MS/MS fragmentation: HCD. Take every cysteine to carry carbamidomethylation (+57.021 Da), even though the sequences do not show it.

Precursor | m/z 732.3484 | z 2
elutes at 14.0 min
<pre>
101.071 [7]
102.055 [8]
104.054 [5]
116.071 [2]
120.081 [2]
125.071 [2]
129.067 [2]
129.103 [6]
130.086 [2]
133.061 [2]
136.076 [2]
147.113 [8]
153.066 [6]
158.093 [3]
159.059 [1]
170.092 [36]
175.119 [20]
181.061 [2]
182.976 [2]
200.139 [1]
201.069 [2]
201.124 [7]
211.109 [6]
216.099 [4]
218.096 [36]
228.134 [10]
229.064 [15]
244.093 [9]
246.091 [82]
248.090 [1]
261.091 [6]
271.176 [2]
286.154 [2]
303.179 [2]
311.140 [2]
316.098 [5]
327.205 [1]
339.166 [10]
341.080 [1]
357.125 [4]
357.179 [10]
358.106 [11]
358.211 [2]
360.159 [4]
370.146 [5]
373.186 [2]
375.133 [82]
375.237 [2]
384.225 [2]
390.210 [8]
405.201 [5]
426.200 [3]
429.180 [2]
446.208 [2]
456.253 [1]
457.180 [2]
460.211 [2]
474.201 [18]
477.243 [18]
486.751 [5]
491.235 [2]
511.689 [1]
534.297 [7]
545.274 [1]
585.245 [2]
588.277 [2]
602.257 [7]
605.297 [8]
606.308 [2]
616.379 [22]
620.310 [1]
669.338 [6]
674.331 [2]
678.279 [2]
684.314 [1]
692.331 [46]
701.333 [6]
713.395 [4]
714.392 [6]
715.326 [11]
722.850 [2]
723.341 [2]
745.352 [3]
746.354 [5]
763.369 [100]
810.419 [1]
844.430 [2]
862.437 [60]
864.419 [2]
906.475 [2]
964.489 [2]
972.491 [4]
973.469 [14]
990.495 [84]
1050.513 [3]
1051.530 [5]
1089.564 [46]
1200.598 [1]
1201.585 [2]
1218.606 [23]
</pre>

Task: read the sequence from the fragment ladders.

Precursor neutral mass is 1462.682 Da (m/z 732.3484, charge state 2+).

y-ion series, C-terminus onward, starting at 19.018 (water plus a proton):
y1 175.119: +156.101 = R
y2 303.179: +128.060 = Q
y3 390.210: +87.031 = S
y4 477.243: +87.033 = S
y5 605.297: +128.054 = Q
y6 692.331: +87.034 = S
y7 763.369: +71.038 = A
y8 862.437: +99.068 = V
y9 990.495: +128.058 = Q
y10 1089.564: +99.069 = V
y11 1218.606: +129.042 = E
Gap from the last y ion to MH+: 245.08 = maybe M + N; order not shown

The b-ion series, read from the N-terminus, with a start of 1.007 (one proton):
b2 246.091: +245.084 = maybe M + N; order not shown
b3 375.133: +129.042 = E
b4 474.201: +99.068 = V
b5 602.257: +128.056 = Q
b6 701.333: +99.076 = V

Partial sequence: [gap 245.084]EVQVASQSSQR.

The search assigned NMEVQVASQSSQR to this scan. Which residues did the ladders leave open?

Gap 245.084 -> NM (245.083)
The whole peptide comes to 1462.683 Da, against 1462.682 measured.

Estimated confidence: 99%
Matched peaks:
mz,ion
101.071,immonium Q
102.055,immonium E
104.054,immonium M
158.093,y1-NH3
175.119,y1
200.139,internal VQ-CO
216.099,internal SQ
218.096,a2
228.134,internal VQ
229.064,b2-NH3
246.091,b2
261.091,internal ME
286.154,y2-NH3
303.179,y2
327.205,internal VQV
339.166,internal EVQ-H2O
357.125,b3-H2O
357.179,internal EVQ
358.106,b3-NH3
360.159,internal MEV
373.186,y3-NH3
375.133,b3
390.210,y3
446.208,a4
457.180,b4-NH3
460.211,y4-NH3
474.201,b4
477.243,y4
486.751,y9-H2O++
588.277,y5-NH3
602.257,b5
605.297,y5
692.331,y6
701.333,b6
723.341,precursor-H2O++
745.352,y7-H2O
763.369,y7
844.430,y8-H2O
862.437,y8
972.491,y9-H2O
973.469,y9-NH3
990.495,y9
1089.564,y10
1200.598,y11-H2O
1201.585,y11-NH3
1218.606,y11